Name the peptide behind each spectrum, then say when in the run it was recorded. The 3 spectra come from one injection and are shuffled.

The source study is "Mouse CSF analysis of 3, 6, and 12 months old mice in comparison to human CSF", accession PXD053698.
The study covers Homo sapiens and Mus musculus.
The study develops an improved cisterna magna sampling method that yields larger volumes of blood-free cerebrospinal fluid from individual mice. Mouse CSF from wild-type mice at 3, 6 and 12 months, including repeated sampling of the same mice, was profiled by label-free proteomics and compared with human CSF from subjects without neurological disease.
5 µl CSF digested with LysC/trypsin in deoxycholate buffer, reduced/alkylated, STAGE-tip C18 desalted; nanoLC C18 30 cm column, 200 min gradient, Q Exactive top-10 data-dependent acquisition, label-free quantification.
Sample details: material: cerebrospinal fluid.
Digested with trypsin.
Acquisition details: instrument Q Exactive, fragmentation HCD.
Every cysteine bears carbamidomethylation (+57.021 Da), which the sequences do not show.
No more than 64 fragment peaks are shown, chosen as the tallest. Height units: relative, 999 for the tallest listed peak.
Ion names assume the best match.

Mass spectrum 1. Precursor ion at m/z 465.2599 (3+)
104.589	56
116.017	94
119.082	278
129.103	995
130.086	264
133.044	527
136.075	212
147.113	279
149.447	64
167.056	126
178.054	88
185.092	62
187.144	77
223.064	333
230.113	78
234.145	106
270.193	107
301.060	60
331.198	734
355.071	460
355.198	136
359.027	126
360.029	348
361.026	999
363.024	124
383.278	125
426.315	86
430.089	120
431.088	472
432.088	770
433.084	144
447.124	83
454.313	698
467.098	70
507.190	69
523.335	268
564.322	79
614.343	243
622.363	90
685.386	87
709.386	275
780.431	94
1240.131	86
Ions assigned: y1 147.113; y2 234.145; y3 331.198; y5 622.363; y6 709.386; y6^2 355.198; y7 780.431; b2 270.193; b3 383.278; b4 454.313; b5 614.343; b6 685.386; y1-18 129.103; y1-17 130.086; imm(C(cam)) 133.044; imm(Y) 136.075
Match: RIIACASYKPSK (99%)
Recorded at 27.9 min

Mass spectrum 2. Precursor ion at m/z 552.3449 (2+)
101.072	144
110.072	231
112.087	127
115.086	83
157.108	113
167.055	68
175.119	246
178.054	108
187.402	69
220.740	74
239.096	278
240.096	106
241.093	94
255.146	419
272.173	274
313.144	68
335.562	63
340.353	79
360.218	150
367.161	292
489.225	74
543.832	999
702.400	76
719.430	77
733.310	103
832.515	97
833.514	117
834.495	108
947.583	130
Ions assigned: y1 175.119; y2 272.173; y7 834.495; y8 947.583; b6 719.430; b6^2 360.218; b7 832.515; y1-18 157.108; y2-17 255.146; b6-17 702.400; precursor-17^2 543.832; imm(Q) 101.072; imm(H) 110.072; imm(R-17) 112.087
Match: RLAQIHIPR (99%)
Recorded at 47.3 min

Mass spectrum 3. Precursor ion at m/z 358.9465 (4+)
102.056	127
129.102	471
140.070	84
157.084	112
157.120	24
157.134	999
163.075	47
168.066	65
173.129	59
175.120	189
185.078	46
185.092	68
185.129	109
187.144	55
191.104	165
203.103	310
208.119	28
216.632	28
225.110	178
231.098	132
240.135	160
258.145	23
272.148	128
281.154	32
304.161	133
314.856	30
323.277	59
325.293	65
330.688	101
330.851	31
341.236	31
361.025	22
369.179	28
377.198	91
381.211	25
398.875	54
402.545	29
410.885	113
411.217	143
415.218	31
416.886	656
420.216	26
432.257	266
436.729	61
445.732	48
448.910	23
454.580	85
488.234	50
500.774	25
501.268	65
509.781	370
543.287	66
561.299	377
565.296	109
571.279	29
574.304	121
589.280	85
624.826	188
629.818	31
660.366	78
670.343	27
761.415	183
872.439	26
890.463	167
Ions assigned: y1 175.120; y2 304.161; y3 432.257; y3^2 216.632; y4 561.299; y4^2 281.154; y5 660.366; y5^2 330.688; y6 761.415; y6^2 381.211; y7 890.463; y7^2 445.732; y8^2 509.781; y9^2 574.304; y10^2 624.826; y10^3 416.886; y11^3 454.580; b2 185.129; b4 415.218; b9^2 501.268; y3-17^2 208.119; y4-18 543.287; y4-18^2 272.148; y7-18 872.439; y7-18^2 436.729; y8-18^2 500.774; y9-18^2 565.296; a2 157.134; internal TE-28 203.103; internal TE 231.098; internal EK-18 240.135; internal EK 258.145; internal TEKE 488.234; imm(E) 102.056
Match: AITEKETVEKER (99%)
Recorded at 16.0 min